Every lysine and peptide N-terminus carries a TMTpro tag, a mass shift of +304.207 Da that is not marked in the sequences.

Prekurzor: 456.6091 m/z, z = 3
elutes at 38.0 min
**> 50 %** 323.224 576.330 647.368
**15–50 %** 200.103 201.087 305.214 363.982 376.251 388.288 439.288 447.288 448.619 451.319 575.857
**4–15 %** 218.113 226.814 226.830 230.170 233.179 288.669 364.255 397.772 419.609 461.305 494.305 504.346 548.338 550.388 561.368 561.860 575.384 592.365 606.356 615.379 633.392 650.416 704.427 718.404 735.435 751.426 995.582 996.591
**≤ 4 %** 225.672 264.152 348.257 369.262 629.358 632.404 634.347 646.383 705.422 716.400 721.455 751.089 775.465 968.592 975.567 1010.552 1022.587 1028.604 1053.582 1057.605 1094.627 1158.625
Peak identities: 200.103 y2-H2O | 201.087 y2-NH3 | 218.113 y2 | 305.214 whole tag | 348.257 a1 | 376.251 b1 | 447.288 b2 | 504.346 int(AK) | 548.338 a3 | 561.368 int(KQ) | 575.384 int(AAK) | 575.857 b6^2 | 576.330 b3 | 629.358 b4-H2O | 632.404 y3-H2O | 633.392 y3-NH3 | 647.368 b4 | 650.416 y3 | 704.427 y4-NH3 | 718.404 b5 | 721.455 y4 | 775.465 y5-NH3
Possible sequences:
  AAEAAKQA: very high
Formula: C47[13C]14H104N12[15N]4O18
Monoisotopic mass: 1366.8066 Da
Mass error: -0.8 ppm
Intensity explained: 53%
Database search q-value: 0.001
Order not shown by the fragments: Q7-A8

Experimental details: Digestion protease: trypsin. For these measurements the instrument was Orbitrap Fusion Lumos.